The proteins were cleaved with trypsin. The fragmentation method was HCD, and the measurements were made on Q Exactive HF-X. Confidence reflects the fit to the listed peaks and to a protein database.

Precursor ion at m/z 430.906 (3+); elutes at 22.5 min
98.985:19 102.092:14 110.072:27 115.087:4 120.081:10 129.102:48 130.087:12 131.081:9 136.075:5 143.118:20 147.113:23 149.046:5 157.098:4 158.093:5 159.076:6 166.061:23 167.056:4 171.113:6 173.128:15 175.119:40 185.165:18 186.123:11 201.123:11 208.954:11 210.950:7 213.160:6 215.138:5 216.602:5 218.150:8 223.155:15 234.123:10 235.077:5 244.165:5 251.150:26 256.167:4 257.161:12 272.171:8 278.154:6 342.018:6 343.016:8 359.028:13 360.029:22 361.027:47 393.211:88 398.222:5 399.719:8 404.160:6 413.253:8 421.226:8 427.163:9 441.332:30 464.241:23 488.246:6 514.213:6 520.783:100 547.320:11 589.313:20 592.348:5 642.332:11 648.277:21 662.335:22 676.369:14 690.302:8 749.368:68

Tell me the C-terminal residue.
R, that is, arginine.

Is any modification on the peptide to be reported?
No, there is none to report.

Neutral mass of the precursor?
The value is 1289.696 Da, the product of (m/z − 1.00728) and 3.

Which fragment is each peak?
H immonium at 110.07, y1-17 at 158.09, y1 at 175.12, a2 at 223.16, b2 at 251.15, y10(3+) at 393.21, y7(2+) at 399.72, y8(2+) at 464.24, y9(2+) at 520.78, y10(2+) at 589.31, y6 at 642.33

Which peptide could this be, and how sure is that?
IHIERPANNAR (confidence 99%)